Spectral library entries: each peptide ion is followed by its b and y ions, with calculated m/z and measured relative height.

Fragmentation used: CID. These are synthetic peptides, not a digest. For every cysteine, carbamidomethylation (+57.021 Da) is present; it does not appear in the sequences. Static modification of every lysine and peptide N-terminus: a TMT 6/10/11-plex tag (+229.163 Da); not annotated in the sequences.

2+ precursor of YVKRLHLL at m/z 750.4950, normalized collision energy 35
248.168/9 "y4^2+"
382.245/6 "y3"
393.234/13 "b1"
492.302/7 "b2"
495.329/7 "y4"
503.334/24 "b4^2+"
504.848/4 "y6^2+"
554.382/7 "y7^2+"
559.876/13 "b5^2+"
628.406/100 "b6^2+"
651.430/17 "y5"
684.948/88 "b7^2+"
849.560/9 "b3"
1005.661/10 "b4"
1008.688/13 "y6"
1107.756/15 "y7"
1118.745/7 "b5"
1255.804/2 "b6"

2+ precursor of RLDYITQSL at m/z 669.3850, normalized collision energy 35
386.271/1 "b1"
389.226/1 "b4^2+"
445.768/2 "b5^2+"
496.292/11 "b6^2+"
560.322/10 "b7^2+"
561.324/5 "y5"
603.838/100 "b8^2+"
614.382/13 "b3"
724.388/2 "y6"
777.446/2 "b4"
890.530/4 "b5"
991.577/2 "b6"
1119.636/2 "b7"

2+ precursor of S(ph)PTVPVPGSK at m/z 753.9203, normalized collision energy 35
376.276/4 "y1"
397.169/39 "b1"
463.308/2 "y2"
520.329/1 "y3"
555.840/1 "y9^2+"
617.382/67 "y4"
694.337/12 "b4"
716.450/3 "y5"
813.503/100 "y6"
890.459/18 "b6"
912.572/11 "y7"
1013.619/2 "y8"
1110.672/71 "y9"

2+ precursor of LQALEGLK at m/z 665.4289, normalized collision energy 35
343.254/40 "b1"
376.276/47 "y1"
471.313/54 "b2"
489.360/12 "y2"
542.350/51 "b3"
546.381/100 "y3"
655.434/30 "b4"
675.424/45 "y4"
784.477/76 "b5"
788.508/45 "y5"
841.498/24 "b6"
859.545/53 "y6"
954.582/31 "b7"
987.604/53 "y7"

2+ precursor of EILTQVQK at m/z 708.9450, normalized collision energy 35
359.213/80 "b1"
376.276/49 "y1"
472.297/77 "b2"
473.300/9 "y6^2+"
504.334/66 "y2"
585.381/81 "b3"
603.403/61 "y3"
686.429/69 "b4"
731.461/40 "y4"
814.487/59 "b5"
832.509/100 "y5"
913.556/53 "b6"
945.593/82 "y6"
1041.614/34 "b7"
1058.677/57 "y7"

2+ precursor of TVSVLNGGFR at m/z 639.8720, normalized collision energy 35
322.187/2 "y2"
331.218/53 "b1"
332.182/8 "y6^2+"
379.209/4 "y3"
430.286/36 "b2"
436.230/14 "y4"
517.318/45 "b3"
550.273/20 "y5"
616.387/62 "b4"
663.357/37 "y6"
729.471/56 "b5"
762.426/26 "y7"
843.514/37 "b6"
849.458/100 "y8"
900.535/18 "b7"
948.526/84 "y9"
957.557/40 "b8"
1104.625/28 "b9"

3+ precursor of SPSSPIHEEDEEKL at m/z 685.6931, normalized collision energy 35
317.202/3 "b1"
468.261/48 "b7^2+"
489.360/16 "y2"
501.287/5 "b3"
532.782/59 "b8^2+"
560.782/3 "y7^2+"
588.319/21 "b4"
597.304/51 "b9^2+"
618.402/24 "y3"
629.312/100 "y8^2+"
654.817/59 "b10^2+"
719.338/33 "b11^2+"
734.380/11 "y10^2+"
747.445/32 "y4"
777.896/3 "y11^2+"
783.860/37 "b12^2+"
798.456/90 "b6"
862.472/35 "y5"
869.938/14 "y13^2+"
935.515/5 "b7"
991.515/38 "y6"
1064.557/2 "b8"
1120.557/30 "y7"
1257.616/5 "y8"